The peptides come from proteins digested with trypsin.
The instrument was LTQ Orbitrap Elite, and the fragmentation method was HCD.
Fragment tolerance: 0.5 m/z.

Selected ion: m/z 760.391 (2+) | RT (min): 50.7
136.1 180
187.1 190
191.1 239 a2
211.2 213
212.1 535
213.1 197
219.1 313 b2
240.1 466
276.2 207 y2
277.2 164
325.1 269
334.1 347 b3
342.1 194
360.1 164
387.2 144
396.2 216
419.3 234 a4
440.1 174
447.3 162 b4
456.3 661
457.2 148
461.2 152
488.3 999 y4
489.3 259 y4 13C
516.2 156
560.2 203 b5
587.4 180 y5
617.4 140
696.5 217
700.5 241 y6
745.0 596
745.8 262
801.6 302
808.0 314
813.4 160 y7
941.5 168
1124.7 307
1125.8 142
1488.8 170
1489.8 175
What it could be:
#1 M(ox)ADIIM(ox)ILVPDEK (confidence 99%)
Mods: oxidation on M1 and oxidation on M6 | Elemental formula: C66H114N14O22S2 | Calculated mass: 1518.7674 Da | Protein's organism: Ruminiclostridium cellulolyticum